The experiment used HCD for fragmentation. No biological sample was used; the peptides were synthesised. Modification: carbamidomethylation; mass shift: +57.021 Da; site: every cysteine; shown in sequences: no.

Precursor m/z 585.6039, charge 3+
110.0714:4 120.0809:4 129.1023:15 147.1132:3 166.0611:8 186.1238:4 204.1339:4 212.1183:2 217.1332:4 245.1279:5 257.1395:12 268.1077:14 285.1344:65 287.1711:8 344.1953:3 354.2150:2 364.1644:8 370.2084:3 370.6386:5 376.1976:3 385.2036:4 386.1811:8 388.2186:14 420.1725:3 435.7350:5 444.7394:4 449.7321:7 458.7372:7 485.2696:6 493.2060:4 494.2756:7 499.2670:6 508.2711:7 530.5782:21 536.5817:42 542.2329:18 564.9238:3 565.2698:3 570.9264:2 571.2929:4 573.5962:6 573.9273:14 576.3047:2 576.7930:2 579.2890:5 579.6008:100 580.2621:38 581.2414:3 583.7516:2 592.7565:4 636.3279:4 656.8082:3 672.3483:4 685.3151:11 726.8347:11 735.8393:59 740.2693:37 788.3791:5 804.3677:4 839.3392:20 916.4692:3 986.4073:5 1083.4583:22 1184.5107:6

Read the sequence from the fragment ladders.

The precursor appears at m/z 585.6039 with charge 3+; its neutral mass is 1753.790 Da.

y series read C-terminus first; origin at water plus a proton (19.018):
y1 147.1132: +128.0954 = K
y2 204.1339: +57.0207 = G
y3 364.1644: +160.0305 = C(+57.02)
y4 493.2060: +129.0416 = E
y6 740.2693: +247.0633 = a gap consistent with C(+57.02) + S
y7 839.3392: +99.0699 = V
y8 986.4073: +147.0681 = F
y9 1083.4583: +97.0510 = P
y10 1184.5107: +101.0524 = T
Remainder from the last y ion to MH+: 570.29 = residues left unassigned

b ladder as read from the N-terminus, with a proton (1.007) as the base:
b2 285.1344: +284.1271 = a gap consistent with F + H
b3 386.1811: +101.0467 = T
b5 571.2929: +185.1118 = a gap consistent with G + K
b6 672.3483: +101.0554 = T
b8 916.4692: +244.1209 = a gap consistent with F + P, or L/I + M

From these steps alone: [gap 284.1271]T[gap 185.1118]TPFV[gap 247.0633]ECGK.

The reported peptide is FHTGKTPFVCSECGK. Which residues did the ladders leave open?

284.1271 = FH (calculated 284.127)
185.1118 = GK (calculated 185.116)
247.0633 = C[Carbamidomethyl]S (calculated 247.063)
Its calculated mass is 1753.792 Da, and the precursor gives 1753.790.

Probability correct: 99%
Peak identities: [(147.1132, "y1 +K"), (204.1339, "y2 +G"), (364.1644, "y3 +C"), (493.2060, "y4 +E"), (740.2693, "y6 +CS"), (370.6386, "y6^2"), (839.3392, "y7 +V"), (420.1725, "y7^2"), (986.4073, "y8 +F"), (1083.4583, "y9 +P"), (542.2329, "y9^2"), (1184.5107, "y10 +T"), (592.7565, "y10^2"), (656.8082, "y11^2 +K"), (685.3151, "y12^2 +G"), (735.8393, "y13^2 +T"), (804.3677, "y14^2 +H"), (536.5817, "y14^3"), (285.1344, "b2 +FH"), (386.1811, "b3 +T"), (571.2929, "b5 +GK"), (672.3483, "b6 +T"), (385.2036, "b7^2 +P"), (916.4692, "b8 +F"), (458.7372, "b8^2"), (508.2711, "b9^2 +V"), (129.1023, "y1-18"), (186.1238, "y2-18"), (583.7516, "y10-18^2"), (726.8347, "y13-18^2"), (376.1976, "b7-18^2"), (449.7321, "b8-18^2"), (499.2670, "b9-18^2"), (257.1395, "a2"), (579.6008, "parent-18^3"), (217.1332, "int(PF-28)"), (245.1279, "int(PF)"), (287.1711, "int(TGK)"), (344.1953, "int(PFV)"), (388.2186, "int(TGKT)"), (110.0714, "immonium H"), (120.0809, "immonium F")]